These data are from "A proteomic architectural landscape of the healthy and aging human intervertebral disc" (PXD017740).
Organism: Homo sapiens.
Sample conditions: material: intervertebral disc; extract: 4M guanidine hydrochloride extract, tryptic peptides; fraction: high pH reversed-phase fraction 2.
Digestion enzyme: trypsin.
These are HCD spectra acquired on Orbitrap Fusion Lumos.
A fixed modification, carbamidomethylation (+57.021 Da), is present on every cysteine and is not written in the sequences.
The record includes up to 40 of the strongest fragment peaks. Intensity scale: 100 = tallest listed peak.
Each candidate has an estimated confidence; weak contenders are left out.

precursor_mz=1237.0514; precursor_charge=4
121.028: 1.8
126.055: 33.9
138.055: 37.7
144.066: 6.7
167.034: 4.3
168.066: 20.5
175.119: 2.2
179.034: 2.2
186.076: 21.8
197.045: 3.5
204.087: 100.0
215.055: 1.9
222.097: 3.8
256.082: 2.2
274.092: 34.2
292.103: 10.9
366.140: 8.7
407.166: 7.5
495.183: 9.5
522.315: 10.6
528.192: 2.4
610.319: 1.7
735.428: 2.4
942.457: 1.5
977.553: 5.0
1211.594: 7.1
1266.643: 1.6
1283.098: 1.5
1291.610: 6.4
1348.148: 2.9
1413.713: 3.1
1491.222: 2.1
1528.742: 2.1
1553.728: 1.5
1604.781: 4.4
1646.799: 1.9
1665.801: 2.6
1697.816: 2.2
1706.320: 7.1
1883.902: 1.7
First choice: INGTQICPNDLVAFHDFSSDLENVPHLR with an N-glycan of about 1737 Da, composition not settled, 90%
Observed mass: 4944.176 Da
Peak annotations: 175.119 (y1) | 522.315 (y4) | 735.428 (y6) | 977.553 (y8) | 1266.643 (y11) | 1413.713 (y12) | 1528.742 (y13) | 1665.801 (y14) | 1883.902 (y16) | 942.457 (y16++) | 1211.594 (y21++) | 1291.610 (y22++) | 1348.148 (y23++) | 1491.222 (y26++) | 1283.098 (y22-NH3++) | 610.319 (b6-NH3) | 138.055 (ox HexNAc fragment) | 144.066 (ox HexNAc fragment) | 168.066 (ox HexNAc-2H2O) | 186.076 (ox HexNAc-H2O) | 204.087 (ox HexNAc) | 366.140 (ox HexHexNAc) | 528.192 (ox Hex2HexNAc) | 1604.781 (Y0++) | 1706.320 (Y1++)